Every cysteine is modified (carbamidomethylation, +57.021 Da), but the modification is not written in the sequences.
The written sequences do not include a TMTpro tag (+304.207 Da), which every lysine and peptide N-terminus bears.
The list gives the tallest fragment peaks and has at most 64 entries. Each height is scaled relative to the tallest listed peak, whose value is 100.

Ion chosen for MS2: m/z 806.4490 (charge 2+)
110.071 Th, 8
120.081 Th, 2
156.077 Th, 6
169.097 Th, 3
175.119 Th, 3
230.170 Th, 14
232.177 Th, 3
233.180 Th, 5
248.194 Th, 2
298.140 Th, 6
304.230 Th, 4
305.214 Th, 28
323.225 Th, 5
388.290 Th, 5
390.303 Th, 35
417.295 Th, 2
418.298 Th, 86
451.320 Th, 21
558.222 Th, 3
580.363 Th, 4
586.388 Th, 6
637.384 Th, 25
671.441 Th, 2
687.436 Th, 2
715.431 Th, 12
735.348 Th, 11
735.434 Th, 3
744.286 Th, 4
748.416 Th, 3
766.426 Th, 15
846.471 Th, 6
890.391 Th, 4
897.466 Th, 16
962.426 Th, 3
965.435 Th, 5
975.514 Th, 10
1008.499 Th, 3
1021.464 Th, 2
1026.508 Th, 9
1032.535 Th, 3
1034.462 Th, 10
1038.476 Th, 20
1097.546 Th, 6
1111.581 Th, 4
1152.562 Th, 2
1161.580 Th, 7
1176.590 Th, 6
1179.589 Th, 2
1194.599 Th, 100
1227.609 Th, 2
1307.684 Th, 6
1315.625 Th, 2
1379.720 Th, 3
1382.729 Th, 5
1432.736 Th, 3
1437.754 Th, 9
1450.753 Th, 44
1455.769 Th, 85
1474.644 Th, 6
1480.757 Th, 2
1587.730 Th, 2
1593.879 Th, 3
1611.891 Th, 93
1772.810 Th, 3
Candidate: LPAEMEGEK, 99%
Modifications: only the fixed ones | Chemical formula: C58[13C]14H120N12[15N]4O22S | Share of listed intensity explained: 62% | Source protein: Probable tRNA(His) guanylyltransferase (Thg1l, Q5M965) | Protein positions: 256-264 | Organism: Rattus norvegicus | Observed mass: 1610.883 Da
Fragment matches:
PA internal: 169.097
PAE internal: 298.140
cleaved tag: 305.214
a1: 390.303
b1: 418.298
y1: 451.320
PAEME internal: 558.222
y2: 580.363
b3: 586.388
y3: 637.384
a4: 687.436
b4: 715.431
y4-18: 748.416
y4: 766.426
b5: 846.471
y5: 897.466
b6: 975.514
y6-18: 1008.499
y6: 1026.508
b7: 1032.535
y7: 1097.546
b8: 1161.580
y8-18: 1176.590
y8: 1194.599
precursor: 1611.891

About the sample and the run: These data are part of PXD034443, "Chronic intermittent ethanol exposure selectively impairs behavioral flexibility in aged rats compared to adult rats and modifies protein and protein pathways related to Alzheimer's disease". The sample analysed here came from Rattus norvegicus. The sample: material: hippocampus; time: young adult (8 weeks old at start); tmt mix: ethanol gavage and water gavage rats; fraction: 21. The peptides result from digestion with trypsin. For these measurements the instrument was Q Exactive HF.